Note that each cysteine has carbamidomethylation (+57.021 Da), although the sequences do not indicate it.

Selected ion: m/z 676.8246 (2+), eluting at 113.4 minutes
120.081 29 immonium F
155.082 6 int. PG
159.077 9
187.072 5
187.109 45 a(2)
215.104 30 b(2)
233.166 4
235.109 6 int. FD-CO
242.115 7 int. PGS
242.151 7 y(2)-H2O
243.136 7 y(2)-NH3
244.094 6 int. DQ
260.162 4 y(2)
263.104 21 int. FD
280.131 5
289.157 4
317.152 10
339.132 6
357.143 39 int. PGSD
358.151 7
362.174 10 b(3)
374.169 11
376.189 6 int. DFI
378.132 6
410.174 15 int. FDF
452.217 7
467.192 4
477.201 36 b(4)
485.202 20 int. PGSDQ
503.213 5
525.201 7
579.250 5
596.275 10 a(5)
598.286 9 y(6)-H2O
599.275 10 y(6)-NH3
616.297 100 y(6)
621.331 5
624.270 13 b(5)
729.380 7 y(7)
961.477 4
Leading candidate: DVFDFIPGSDQL
ID confidence: 0.99
Modifications: none
Elemental formula: C62H89N13O21
Calculated monoisotopic mass: 1351.6296 Da
Error: +3.7 ppm
Explained intensity: 81%
Measured neutral mass: 1351.635 Da
Termini: one end was not made by the enzyme
Order taken from the database: D1-V2, P7-D10, Q11-L12

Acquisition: Species of origin: Homo sapiens. Recorded for this sample: material: decellularized lung tissue. Digest: trypsin. Data were collected with HCD fragmentation on Orbitrap Fusion Lumos.